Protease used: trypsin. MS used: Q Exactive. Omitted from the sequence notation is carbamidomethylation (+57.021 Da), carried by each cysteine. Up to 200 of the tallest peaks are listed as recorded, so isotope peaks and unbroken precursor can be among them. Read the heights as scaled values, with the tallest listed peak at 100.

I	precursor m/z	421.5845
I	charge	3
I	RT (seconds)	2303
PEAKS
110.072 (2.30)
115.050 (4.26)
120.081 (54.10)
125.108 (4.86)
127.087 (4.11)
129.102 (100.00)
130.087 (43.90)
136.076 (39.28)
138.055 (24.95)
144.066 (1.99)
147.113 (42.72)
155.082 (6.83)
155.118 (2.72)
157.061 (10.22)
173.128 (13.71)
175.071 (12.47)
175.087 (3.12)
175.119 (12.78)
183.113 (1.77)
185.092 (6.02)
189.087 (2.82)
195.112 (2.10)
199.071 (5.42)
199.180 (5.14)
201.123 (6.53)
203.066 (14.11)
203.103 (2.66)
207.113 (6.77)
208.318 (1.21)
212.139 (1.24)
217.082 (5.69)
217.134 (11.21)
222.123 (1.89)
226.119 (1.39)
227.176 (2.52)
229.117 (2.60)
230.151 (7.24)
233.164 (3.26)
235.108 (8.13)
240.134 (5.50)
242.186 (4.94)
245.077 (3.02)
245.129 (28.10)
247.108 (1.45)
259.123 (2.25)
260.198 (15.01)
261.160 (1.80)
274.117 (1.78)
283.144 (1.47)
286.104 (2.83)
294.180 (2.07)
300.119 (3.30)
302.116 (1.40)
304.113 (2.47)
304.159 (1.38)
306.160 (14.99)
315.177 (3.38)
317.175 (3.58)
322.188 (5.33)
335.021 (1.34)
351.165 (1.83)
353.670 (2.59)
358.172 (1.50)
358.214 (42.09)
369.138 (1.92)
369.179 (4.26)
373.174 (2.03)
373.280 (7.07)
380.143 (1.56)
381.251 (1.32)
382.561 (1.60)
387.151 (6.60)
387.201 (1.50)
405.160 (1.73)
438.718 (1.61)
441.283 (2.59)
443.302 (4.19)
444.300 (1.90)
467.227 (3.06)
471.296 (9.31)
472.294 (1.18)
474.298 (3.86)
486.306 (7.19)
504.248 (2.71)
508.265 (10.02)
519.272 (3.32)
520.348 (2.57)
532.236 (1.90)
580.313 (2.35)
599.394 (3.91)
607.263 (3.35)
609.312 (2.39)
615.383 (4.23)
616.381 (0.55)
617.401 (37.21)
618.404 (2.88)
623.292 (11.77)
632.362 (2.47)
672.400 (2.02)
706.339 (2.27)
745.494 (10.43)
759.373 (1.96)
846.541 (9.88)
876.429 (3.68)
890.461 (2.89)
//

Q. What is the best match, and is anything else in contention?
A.
  LSDTTKPFLLK 0.99

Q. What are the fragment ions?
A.
F immonium: 120.08
y1-H2O+: 129.10
y1-NH3+: 130.09
y1+: 147.11
a2+: 173.13
b2-H2O+: 183.11
b2+: 201.12
y2-H2O+: 242.19
y2+: 260.20
internal SDT-H2O: 286.10
internal SDT: 304.11
internal PFL: 358.21
y3+: 373.28
internal SDTT: 405.16
internal PFLL: 471.30
y8++: 474.30
internal KPFL: 486.31
y4+: 520.35
y5+: 617.40
y5+ isotope: 618.40
y6+: 745.49
y7+: 846.54
b8+: 890.46

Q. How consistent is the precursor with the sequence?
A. The deviation from the calculated m/z of 421.5833 is +2.8 ppm.

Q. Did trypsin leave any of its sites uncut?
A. Missed cleavages: none.

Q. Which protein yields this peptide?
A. Carboxylesterase (TPE_0784, S5ZT34, Treponema pedis), residues 22 to 32.

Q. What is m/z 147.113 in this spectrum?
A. m/z 147.113 corresponds to y1+, i.e. the last residue (K), charge 1+.